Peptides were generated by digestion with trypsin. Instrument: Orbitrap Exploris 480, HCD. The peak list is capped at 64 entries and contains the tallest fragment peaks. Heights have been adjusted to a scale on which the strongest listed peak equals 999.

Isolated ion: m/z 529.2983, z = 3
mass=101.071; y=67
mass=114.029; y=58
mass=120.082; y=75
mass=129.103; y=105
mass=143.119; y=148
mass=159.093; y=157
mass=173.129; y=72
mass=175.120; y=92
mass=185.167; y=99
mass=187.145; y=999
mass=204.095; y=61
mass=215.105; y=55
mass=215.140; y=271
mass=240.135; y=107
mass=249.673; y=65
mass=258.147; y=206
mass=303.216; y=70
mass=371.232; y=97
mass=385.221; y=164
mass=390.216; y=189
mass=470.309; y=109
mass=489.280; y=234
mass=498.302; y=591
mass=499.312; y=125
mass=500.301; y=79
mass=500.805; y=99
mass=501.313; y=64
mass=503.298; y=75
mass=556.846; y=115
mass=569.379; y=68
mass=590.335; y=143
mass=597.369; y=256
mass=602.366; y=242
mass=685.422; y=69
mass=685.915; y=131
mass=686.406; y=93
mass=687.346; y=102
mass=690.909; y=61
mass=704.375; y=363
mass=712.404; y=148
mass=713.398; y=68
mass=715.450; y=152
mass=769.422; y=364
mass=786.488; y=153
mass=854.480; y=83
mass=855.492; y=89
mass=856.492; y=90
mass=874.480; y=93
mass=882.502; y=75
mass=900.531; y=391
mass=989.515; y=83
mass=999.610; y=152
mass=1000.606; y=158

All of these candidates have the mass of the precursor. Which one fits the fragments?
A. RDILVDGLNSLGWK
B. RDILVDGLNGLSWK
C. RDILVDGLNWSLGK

A
The counts of b and y ions that match are 12 for A, 10 for B and 10 for C.

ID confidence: almost certain
Peak annotations: {"y3": 390.216, "y4": 503.298, "y5": 590.335, "y6": 704.375, "y8": 874.480, "y9": 989.515, "b3": 385.221, "b4": 498.302, "b5": 597.369, "b6": 712.404, "b7": 769.422, "b8": 882.502, "y1-H2O": 129.103, "y6-NH3": 687.346, "a4": 470.309, "a5": 569.379, "int SLG-H2O": 240.135, "int SLG": 258.147, "Imm-W": 159.093}
Probably mixed in: TLTGVLVNAIIGEKR (3+, m/z 528.66): y1 175.120, b2 215.140, y2 303.216, y4 489.280, y5 602.366, y6 715.450, y7 786.488, y8 900.531